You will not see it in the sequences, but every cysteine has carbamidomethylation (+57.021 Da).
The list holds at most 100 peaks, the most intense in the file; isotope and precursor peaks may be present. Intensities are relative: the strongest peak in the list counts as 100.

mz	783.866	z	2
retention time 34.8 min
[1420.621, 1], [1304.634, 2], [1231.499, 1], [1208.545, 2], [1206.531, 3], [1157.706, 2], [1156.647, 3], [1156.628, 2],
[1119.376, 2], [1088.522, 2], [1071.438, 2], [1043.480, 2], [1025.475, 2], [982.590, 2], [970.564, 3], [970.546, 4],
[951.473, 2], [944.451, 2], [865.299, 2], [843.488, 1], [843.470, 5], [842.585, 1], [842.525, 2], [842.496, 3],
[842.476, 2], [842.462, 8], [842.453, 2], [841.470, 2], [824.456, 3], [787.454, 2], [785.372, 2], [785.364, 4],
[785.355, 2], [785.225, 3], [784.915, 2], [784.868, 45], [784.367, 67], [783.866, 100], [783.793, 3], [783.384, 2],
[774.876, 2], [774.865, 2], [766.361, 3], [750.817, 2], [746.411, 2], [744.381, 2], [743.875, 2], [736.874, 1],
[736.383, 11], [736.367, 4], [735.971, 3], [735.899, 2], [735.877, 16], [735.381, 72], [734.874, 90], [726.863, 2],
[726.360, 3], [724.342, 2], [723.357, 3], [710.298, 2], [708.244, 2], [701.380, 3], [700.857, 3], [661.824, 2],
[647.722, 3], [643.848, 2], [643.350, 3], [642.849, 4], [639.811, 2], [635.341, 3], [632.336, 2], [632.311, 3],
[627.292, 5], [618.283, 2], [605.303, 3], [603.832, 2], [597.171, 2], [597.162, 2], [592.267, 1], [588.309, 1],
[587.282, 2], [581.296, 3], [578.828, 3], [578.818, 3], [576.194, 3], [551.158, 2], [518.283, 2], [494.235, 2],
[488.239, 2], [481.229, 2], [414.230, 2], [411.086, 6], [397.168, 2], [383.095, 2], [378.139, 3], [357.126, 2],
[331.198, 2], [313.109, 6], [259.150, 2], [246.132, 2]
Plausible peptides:
#1 S[Phospho]DQWKPLNLEEK: 99%
PTMs: phosphorylation on S1 | Formula: C66H104N17O25P | Theoretical neutral mass: 1565.7127 Da | Matched intensity: 72% | Bond coverage: 7 of 11 | Source protein: Eukaryotic translation initiation factor 4 gamma 1 (EIF4G1, Q04637) | Location: 598-609 | Taxon: Homo sapiens | Neutral mass: 1565.717 Da | Order taken from the database: S1-D2, P6-L7, L9-E11
Peak identities:
518.283,y4
632.336,y5
842.462,y7
970.564,y8
1156.628,y9
578.818,y9^2+
642.849,y10^2+
411.086,b3
597.171,b4
1420.621,b11
824.456,y7-H2O
313.109,b3-H3PO4
627.292,b5-H3PO4
708.244,b5-NH3
724.342,b6-H3PO4
951.473,b8-H3PO4
661.824,b11-H3PO4^2+
383.095,a3
734.874,prec-H3PO4^2+
774.865,prec-H2O^2+
783.866,prec^2+
643.350,y10^2+ iso1
643.848,y10^2+ iso2
735.381,prec-H3PO4^2+ iso1
735.877,prec-H3PO4^2+ iso2
784.367,prec^2+ iso1
784.868,prec^2+ iso2

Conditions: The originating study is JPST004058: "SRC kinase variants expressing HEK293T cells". The origin of the sample is Homo sapiens. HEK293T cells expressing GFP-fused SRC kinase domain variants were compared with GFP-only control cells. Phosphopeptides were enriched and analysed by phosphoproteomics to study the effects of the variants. Experimental condition: strain: HEK293T; material: cell lysate; extract: TiO2 phosphopeptide enrichment. Peptides were generated by digestion with trypsin.